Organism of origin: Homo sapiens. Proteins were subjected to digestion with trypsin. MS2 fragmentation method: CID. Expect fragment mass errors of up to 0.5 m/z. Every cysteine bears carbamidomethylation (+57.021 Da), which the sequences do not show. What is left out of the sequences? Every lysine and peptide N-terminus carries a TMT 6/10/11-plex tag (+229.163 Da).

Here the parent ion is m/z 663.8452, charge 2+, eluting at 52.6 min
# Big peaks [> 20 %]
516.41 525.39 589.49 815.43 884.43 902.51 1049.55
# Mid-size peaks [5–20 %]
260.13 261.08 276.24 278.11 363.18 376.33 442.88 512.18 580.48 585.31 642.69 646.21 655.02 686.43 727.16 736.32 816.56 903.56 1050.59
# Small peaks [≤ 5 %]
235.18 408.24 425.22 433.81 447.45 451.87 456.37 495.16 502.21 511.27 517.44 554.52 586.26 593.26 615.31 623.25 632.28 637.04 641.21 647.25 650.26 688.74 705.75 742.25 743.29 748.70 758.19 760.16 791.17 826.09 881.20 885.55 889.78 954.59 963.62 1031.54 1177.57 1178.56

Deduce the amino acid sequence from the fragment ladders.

Given a precursor m/z of 663.8452 and a charge of 2+, the neutral mass equals 1325.676 Da.

Series: y; read from: C-terminus; start: water plus a proton (19.018):
y2 278.11: +259.09 = a gap that could be C(+57.02) + V, or M + Q
y3 425.22: +147.11 = F
y4 512.18: +86.96 = S
y6 742.25: +230.07 = a gap that could be D + D, or E + T, or M + V
What remains between the final y ion and the whole peptide (MH+)? 584.43 = a gap that this step does not resolve

b series, read from the N-terminus, beginning at a proton (1.007):
b2 456.37: +455.36 = a gap that could be E + P, or L/I + L/I, after taking off the terminal +229.16
b3 585.31: +128.94 = E
b4 686.43: +101.12 = T
b5 815.43: +129.00 = E
b6 902.51: +87.08 = S
b7 1049.55: +147.04 = F
b8 1177.57: +128.02 = Q
The gap from the last b ion to the whole peptide (MH+, less water) is 131.10, which corresponds to M

Together the steps give [455.36]ETESFQM, with each open stretch written as its mass.

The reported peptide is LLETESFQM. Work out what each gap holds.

[+229.1629]-LL weighs 455.331, for the gap of 455.36.
Peptide mass: 1325.674 Da (calculated).

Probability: 99%
Assignments: 278.11 -> y2 +QM, 425.22 -> y3 +F, 512.18 -> y4 +S, 742.25 -> y6 +TE, 456.37 -> b2 +LL, 585.31 -> b3 +E, 686.43 -> b4 +T, 815.43 -> b5 +E, 902.51 -> b6 +S, 1049.55 -> b7 +F, 1177.57 -> b8 +Q, 260.13 -> y2-H2O, 408.24 -> y3-NH3, 495.16 -> y4-NH3, 623.25 -> y5-H2O, 884.43 -> b6-H2O, 1031.54 -> b7-H2O, 655.02 -> precursor-H2O++, 586.26 -> b3 M+1, 743.29 -> y6 M+1, 816.56 -> b5 M+1, 885.55 -> b6-H2O M+1, 903.56 -> b6 M+1, 1050.59 -> b7 M+1, 1178.56 -> b8 M+1